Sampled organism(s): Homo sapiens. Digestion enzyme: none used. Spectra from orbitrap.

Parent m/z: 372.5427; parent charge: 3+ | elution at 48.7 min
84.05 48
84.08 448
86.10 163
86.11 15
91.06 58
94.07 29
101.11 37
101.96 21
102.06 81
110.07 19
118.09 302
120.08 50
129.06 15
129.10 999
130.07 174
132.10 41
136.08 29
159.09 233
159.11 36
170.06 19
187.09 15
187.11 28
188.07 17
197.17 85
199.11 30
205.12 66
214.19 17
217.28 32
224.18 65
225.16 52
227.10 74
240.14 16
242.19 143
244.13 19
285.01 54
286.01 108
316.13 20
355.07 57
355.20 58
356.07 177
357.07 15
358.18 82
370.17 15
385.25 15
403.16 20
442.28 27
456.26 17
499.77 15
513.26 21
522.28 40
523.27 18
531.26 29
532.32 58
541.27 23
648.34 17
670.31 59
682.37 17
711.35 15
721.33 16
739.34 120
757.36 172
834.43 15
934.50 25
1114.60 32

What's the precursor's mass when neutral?
Taking the proton mass 1.00728 off the m/z and then multiplying by 3 gives 1114.606 Da.

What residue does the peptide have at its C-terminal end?
Valine (V).

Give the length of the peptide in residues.
Length: 9 residues.

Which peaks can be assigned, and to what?
ion	m/z
K-17 immonium	84.08
y1	118.09
W immonium	159.09
internal-PEKWES	757.36
L/I immonium	86.10
b2	242.19
E immonium	102.06
y2	205.12
b2-18	224.18
internal-PEK	355.20
b2-17	225.16
E-18 immonium	84.05
a1	101.11
internal-KWES	531.26
y2-18	187.11
internal-PEKW	541.27
internal-WES	403.16
b7^2+	456.26
y5	648.34
a2	214.19
b8^2+	499.77

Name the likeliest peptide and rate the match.
* KLPEKWESV (confidence 99%)

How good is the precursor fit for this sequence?
Expected m/z 372.5414; deviation +3.6 ppm.

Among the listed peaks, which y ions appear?
y1, y2 and y5.